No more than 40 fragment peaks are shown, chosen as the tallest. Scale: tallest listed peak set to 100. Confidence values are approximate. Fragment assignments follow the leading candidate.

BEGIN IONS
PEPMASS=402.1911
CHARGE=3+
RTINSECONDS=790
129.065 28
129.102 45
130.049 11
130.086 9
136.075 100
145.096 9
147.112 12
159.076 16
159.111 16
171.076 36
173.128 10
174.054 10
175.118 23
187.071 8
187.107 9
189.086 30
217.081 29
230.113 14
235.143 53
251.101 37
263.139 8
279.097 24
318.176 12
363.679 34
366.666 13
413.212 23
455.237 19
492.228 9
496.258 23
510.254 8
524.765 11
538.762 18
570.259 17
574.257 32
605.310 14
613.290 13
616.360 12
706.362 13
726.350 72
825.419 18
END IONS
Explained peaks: 147.11 = y1, 318.18 = y3, 455.24 = y4, 570.26 = y5, 726.35 = y7, 363.68 = y7(2+), 825.42 = y8, 413.21 = y8(2+), 217.08 = b2, 129.10 = y1-H2O, 130.09 = y1-NH3, 189.09 = a2, 235.14 = internal YV-CO, 251.10 = internal DY-CO, 263.14 = internal YV, 279.10 = internal DY, 136.08 = Imm-Y
Best match: TDYVGVDHGNK
Est. probability: 99%
Modified residues: none | Molecular formula: C51H77N15O19 | Precursor mass error: -0.5 ppm | Matched intensity: 60% | Backbone bonds with an ion: 7 of 10 | Taxon: Caenorhabditis elegans | Measured neutral mass: 1203.551 Da

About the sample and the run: The sample material stems from Caenorhabditis elegans. The sample: material: embryos; treatment: heat stress (26 °C); extract: GFP-Trap immunoprecipitation. Digestion protease: trypsin. Acquisition details: instrument Orbitrap Exploris 480, fragmentation HCD.